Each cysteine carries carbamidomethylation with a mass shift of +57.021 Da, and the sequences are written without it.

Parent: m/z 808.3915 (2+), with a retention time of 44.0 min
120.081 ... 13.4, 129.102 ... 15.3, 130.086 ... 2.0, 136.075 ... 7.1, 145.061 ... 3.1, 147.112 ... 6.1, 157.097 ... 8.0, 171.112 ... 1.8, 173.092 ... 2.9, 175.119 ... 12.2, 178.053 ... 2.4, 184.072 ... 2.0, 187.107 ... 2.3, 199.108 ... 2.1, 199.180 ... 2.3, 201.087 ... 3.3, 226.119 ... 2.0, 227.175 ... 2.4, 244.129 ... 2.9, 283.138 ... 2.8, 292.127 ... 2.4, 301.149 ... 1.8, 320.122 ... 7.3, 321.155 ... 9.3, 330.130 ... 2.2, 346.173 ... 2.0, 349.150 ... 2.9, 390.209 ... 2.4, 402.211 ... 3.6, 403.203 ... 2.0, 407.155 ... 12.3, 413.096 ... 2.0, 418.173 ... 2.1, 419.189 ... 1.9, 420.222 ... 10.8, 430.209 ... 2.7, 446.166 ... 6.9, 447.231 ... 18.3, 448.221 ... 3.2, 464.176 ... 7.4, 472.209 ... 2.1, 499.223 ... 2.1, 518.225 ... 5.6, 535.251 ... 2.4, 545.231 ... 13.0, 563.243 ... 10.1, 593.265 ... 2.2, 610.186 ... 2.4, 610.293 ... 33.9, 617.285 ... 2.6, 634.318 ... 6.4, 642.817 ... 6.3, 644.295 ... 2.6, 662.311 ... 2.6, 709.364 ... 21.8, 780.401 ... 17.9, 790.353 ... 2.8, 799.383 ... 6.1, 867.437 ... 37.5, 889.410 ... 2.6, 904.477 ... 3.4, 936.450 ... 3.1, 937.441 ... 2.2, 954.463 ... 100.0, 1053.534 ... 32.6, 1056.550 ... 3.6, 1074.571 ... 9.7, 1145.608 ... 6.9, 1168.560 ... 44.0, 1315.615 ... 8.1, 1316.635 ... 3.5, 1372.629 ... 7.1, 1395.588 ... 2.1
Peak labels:
- y1 +R, 175.119
- y3 +SQ, 390.209
- y4 +G, 447.231
- y5 +Y, 610.293
- y6 +V, 709.364
- y7 +A, 780.401
- y8 +S, 867.437
- y9 +S, 954.463
- y10 +V, 1053.534
- y11 +D, 1168.560
- y12 +F, 1315.615
- y13 +G, 1372.629
- b2 +VG, 157.097
- b3 +S, 244.129
- b4 +G, 301.149
- b5 +F, 448.221
- b6 +D, 563.243
- b7 +V, 662.311
- y5-NH3, 593.265
- y9-H2O, 936.450
- y9-NH3, 937.441
- b3-H2O, 226.119
- b4-H2O, 283.138
- b5-H2O, 430.209
- b6-H2O, 545.231
- b7-H2O, 644.295
- b10-H2O, 889.410
- a2, 129.102
- a5, 420.222
- a6, 535.251
- a7, 634.318
- prec-H2O 2+, 799.383
- internal-GS, 145.061
- internal-AV, 171.112
- internal-VS, 187.107
- internal-SGF, 292.127
- internal-GFD, 320.122
- internal-GSGF, 349.150
- internal-SGFD, 407.155
- internal-GFDV, 419.189
- imm(F), 120.081
- imm(Y), 136.075
Proposed peptides:
* VGSGFDVSSAVYGSQR (confidence 99%)
Modified residues: none
Elemental formula: C69H106N20O25
Calculated monoisotopic mass: 1614.7638 Da
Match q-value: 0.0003
Precursor neutral mass: 1614.768 Da

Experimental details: Proteins were subjected to digestion with trypsin. The experiment used Q Exactive HF as its mass spectrometer.